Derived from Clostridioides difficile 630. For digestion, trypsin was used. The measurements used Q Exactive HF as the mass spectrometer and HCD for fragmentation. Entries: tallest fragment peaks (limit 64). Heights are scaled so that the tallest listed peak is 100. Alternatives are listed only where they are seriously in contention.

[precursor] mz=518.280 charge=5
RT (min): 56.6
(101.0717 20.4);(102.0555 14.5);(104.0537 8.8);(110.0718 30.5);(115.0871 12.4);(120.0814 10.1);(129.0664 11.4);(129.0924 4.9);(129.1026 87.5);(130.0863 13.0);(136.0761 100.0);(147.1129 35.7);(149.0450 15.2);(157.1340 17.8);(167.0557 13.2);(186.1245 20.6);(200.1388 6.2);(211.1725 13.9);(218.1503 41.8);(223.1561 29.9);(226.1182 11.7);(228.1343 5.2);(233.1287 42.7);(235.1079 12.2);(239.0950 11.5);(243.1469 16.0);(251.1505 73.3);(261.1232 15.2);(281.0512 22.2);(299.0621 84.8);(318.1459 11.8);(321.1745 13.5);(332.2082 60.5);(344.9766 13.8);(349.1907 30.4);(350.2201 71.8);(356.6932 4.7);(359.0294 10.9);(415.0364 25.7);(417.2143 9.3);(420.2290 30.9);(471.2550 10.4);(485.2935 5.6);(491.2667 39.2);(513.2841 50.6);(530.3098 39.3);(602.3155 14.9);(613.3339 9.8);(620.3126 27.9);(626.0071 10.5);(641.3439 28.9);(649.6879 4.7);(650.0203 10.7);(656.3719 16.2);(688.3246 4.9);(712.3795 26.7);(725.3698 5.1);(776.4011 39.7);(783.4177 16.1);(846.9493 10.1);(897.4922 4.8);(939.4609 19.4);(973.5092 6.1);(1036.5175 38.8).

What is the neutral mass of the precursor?
M = (m/z − 1.00728) × 5 = 2586.364 Da.

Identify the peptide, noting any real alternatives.
HLVYQAAINKDLGKPYGVEAAMAK
ID confidence: 0.99

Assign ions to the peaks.
ion	m/z
imm. Q	101.0717
imm. E	102.0555
imm. M	104.0537
imm. H	110.0718
y1-H2O+	129.1026
y1-NH3+	130.0863
imm. Y	136.0761
y1+	147.1129
int(GK)	186.1245
y2-H2O+	200.1388
y2+	218.1503
a2+	223.1561
int(IN)	228.1343
int(PY-CO)	233.1287
int(NK)	243.1469
b2+	251.1505
int(PY)	261.1232
int(PYG)	318.1459
b5++	321.1745
b3-H2O+	332.2082
y3+	349.1907
b3+	350.2201
b6++	356.6932
int(PYGV)	417.2143
y4+	420.2290
int(INKD)	471.2550
y5+	491.2667
b4+	513.2841
y6+	620.3126
y18+++	626.0071
b5+	641.3439
y19+++	649.6879
y19+++ isotope	650.0203
b6+	712.3795
y14++	725.3698
y8+	776.4011
b7+	783.4177
b16-H2O++	897.4922
y9+	939.4609
y10+	1036.5175

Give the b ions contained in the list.
b2, b3, b4, b5, b6 and b7.